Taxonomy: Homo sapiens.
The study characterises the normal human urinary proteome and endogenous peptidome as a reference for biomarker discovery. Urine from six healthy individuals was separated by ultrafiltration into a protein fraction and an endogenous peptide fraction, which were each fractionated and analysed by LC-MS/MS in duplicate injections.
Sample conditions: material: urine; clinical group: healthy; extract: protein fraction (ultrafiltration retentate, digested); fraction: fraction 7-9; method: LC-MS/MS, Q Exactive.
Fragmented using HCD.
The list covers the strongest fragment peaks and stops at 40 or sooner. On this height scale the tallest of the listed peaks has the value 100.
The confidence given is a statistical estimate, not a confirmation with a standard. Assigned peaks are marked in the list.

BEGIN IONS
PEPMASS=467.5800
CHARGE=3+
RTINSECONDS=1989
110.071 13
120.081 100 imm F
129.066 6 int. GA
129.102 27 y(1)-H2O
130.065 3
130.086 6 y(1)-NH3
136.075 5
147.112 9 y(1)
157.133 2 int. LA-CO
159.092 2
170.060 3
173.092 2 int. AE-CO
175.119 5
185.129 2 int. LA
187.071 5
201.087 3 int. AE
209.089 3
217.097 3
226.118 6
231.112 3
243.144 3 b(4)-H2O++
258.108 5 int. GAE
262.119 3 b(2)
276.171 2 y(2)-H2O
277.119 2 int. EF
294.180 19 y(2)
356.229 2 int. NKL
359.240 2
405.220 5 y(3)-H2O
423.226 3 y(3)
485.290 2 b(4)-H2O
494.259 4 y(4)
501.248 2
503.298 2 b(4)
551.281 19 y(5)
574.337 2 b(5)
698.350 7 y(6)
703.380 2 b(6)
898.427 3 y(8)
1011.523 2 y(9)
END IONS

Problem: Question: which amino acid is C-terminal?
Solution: Lysine, symbol K.

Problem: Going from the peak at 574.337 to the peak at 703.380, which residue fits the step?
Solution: Peak-to-peak difference 129.043; matches glutamate (E), residue mass 129.043.

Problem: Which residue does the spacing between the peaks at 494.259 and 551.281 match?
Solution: The gap amounts to 57.022; the matching residue is glycine (G) at residue mass 57.021.

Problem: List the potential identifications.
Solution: FNKLAEFGAEFK
Estimated confidence: near certain